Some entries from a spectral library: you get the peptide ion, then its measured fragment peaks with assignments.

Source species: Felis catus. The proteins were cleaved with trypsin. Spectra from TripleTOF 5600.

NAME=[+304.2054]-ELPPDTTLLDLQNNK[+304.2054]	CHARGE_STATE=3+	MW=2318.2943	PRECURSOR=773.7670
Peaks
139.088 = 4.9
141.095 = 3.8
143.101 = 3.4
143.111 = 5.7
145.105 = 7.9
147.112 = 4.6
149.118 = 3.5
201.125 = 5.5
201.184 = 14.4
203.185 = 6.6
205.193 = 5.8
219.195 = 10.8
221.195 = 5.0
223.202 = 4.9
229.121 = 3.8
296.126 = 4.4
305.211 = 9.7 = tag ion
310.142 = 12.1 = PPD internal
342.203 = 4.0 = LLD internal
348.198 = 6.0
393.178 = 8.4
411.189 = 4.1 = PPDT internal
418.298 = 4.2
433.256 = 3.9
434.254 = 56.2 = b1
450.202 = 5.1
451.319 = 16.5 = y1
476.215 = 12.4
494.226 = 8.1
519.319 = 3.7
519.344 = 11.4 = a2
529.328 = 4.2 = b2-H2O
546.334 = 5.1
547.338 = 100.0 = b2
565.346 = 8.6
565.367 = 7.4 = y2
644.377 = 7.2
644.404 = 6.0 = b3
662.383 = 3.8 = y3-NH3
679.398 = 21.8 = y3
790.410 = 6.7
790.447 = 6.2 = y4-NH3
807.443 = 3.5
807.462 = 7.3 = y4
853.413 = 14.3
853.442 = 7.3
856.428 = 3.6
856.447 = 5.9
856.472 = 10.1 = b5
920.532 = 4.9 = y5
939.491 = 7.8 = b6-H2O
957.515 = 5.9 = b6
1022.546 = 14.0
1035.550 = 7.1
1035.575 = 4.9 = y6
1040.533 = 13.6
1040.557 = 10.7 = b7-H2O
1040.566 = 17.7
1058.519 = 4.6
1058.552 = 13.6 = b7
1058.594 = 3.7
1059.579 = 3.4
1153.637 = 3.2 = b8-H2O
1171.635 = 3.4 = b8
Confidence: 99%